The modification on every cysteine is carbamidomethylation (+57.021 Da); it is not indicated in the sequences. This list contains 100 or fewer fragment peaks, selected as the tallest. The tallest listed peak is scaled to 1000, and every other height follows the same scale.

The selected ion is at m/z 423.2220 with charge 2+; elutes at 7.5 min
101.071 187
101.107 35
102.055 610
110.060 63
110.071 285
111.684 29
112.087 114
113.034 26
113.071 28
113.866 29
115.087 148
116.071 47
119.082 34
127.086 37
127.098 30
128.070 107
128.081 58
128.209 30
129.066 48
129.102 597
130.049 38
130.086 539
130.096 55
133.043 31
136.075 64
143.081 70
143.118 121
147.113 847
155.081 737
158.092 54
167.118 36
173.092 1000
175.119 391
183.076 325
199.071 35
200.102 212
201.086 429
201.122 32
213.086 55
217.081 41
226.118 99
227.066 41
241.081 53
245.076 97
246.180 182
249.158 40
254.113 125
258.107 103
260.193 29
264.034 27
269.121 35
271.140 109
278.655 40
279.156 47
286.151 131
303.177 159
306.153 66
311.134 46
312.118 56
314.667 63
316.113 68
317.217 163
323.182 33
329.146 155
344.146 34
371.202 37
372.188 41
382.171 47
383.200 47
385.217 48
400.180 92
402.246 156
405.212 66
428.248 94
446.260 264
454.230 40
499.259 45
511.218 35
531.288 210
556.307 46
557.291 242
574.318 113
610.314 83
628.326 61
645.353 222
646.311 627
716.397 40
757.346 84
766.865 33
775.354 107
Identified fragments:
- Q immonium, 101.07
- K immonium, 101.11
- a1, 102.06
- internal AA-28, 115.09
- y1-18, 129.10
- y1-17, 130.09
- internal AA, 143.08
- y1, 147.11
- a2, 173.09
- b2-18, 183.08
- internal AQ, 200.10
- b2, 201.09
- y2, 246.18
- b3-18, 254.11
- internal QE, 258.11
- internal AAQ, 271.14
- y5-18^2, 278.66
- internal AQE-18, 311.13
- y6-17^2, 314.67
- y3, 317.22
- y6^2, 323.18
- internal AQE, 329.15
- a4, 372.19
- b4-18, 382.17
- b4, 400.18
- y4-18, 428.25
- y4, 446.26
- b5-18, 511.22
- y5-18, 556.31
- y5-17, 557.29
- y5, 574.32
- y6-17, 628.33
- y6, 645.35
- y7, 716.40
Top hit: EAAQEAVK
Assignment confidence: 99%
PTMs: none | Error: +0.5 ppm | Share of listed intensity explained: 58% | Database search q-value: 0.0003 | Precursor neutral mass: 844.429 Da | Order not shown by the fragments: none

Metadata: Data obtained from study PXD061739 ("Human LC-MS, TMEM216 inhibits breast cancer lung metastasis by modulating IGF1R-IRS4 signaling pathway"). The specimen is from Homo sapiens. Recorded for this sample: strain: 293FT; material: cells; genotype: Flag-TMEM216 expression; treatment: Flag pull-down, bait TMEM216; extract: anti-Flag affinity eluate, SDS-PAGE gel band. Digest: trypsin. The mass spectrometer used was Q Exactive, with HCD as the fragmentation method.